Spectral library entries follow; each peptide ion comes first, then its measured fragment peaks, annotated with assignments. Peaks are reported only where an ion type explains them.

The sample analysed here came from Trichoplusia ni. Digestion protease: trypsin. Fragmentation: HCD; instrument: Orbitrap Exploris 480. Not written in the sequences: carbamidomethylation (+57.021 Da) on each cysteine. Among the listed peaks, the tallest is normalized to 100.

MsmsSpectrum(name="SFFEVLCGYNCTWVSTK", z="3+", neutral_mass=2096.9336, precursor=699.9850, MZ=[120.081,129.102,130.086,133.043,136.075,147.113,159.092,207.112,213.160,218.059,235.108,277.119,335.193,376.187,434.263,511.220,620.342,721.392,881.421,1215.554], y=[71,57,23,15,73,39,18,100,14,14,33,36,40,20,12,24,20,33,29,18], ann=["imm(F)","y1-H2O","y1-NH3","imm(C(cam))","imm(Y)","y1","y3-H2O²⁺","a2","VL internal","CG internal","b2","FE internal","y3","FEV internal","y4","b4","y5","y6","y7","y10"])
Confidence in the match: 0.99

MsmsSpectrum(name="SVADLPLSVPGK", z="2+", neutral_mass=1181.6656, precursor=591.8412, MZ=[129.102,130.086,147.113,159.113,183.149,186.124,187.072,187.108,201.123,204.134,211.144,240.134,258.145,280.165,283.176,286.139,298.176,300.156,301.187,326.171,349.215,355.161,373.171,397.208,397.244,400.255,458.261,468.243,486.255,487.288,565.298,583.306,600.369,678.382,696.392,697.424,810.508,925.536,996.572], y=[6,4,7,100,4,2,3,47,2,8,6,2,8,9,3,3,8,3,75,2,8,6,18,4,7,6,4,5,2,6,5,3,3,4,4,45,7,6,20], ann=["y1-H2O","y1-NH3","y1","a2","LP-CO internal","y2-H2O","AD internal","b2","LS internal","y2","LP internal","b3-H2O","b3","PLS-H2O internal","y3-H2O","VAD internal","PLS internal","ADL internal","y3","DLP internal","y7²⁺","b4-H2O","b4","ADLP internal","y8-NH3²⁺","y4","a5","b5-H2O","b5","y5","b6-H2O","b6","y6","b7-H2O","b7","y7","y8","y9","y10"])
Confidence in the match: 0.99